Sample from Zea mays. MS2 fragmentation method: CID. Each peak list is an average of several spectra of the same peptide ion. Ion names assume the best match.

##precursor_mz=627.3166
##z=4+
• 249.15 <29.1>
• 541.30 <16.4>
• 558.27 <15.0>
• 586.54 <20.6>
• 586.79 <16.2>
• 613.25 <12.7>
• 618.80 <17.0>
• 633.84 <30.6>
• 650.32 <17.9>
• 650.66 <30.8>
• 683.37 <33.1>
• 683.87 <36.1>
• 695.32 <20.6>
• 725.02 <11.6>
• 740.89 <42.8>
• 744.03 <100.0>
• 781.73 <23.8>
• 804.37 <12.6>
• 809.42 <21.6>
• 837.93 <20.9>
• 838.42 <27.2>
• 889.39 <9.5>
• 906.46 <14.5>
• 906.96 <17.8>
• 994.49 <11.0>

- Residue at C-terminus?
  Arginine [R].

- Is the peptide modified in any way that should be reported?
  No modification to report.

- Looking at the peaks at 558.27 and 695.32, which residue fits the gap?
  The peaks are 137.05 apart, matching histidine (H) with residue mass 137.06.

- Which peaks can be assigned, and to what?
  {"744.03": "y(21)^3+", "740.89": "y(14)^2+", "683.87": "y(13)^2+ M+1", "683.37": "y(13)^2+", "650.66": "y(18)^3+ M+1", "633.84": "y(12)^2+", "249.15": "a(2)", "838.42": "y(16)^2+ M+1", "781.73": "y(22)^3+", "809.42": "y(15)^2+", "837.93": "y(16)^2+", "586.54": "y(22)^4+", "695.32": "b(6)", "650.32": "y(18)^3+", "906.96": "y(17)^2+ M+1", "541.30": "y(5)", "586.79": "y(22)^4+ M+1", "558.27": "b(5)", "906.46": "y(17)^2+", "725.02": "y(20)^3+", "994.49": "y(9)-NH3", "889.39": "b(8)"}

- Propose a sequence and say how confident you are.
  {"YLGSHHHGHDVGVVQADRPAPTR": "99%"}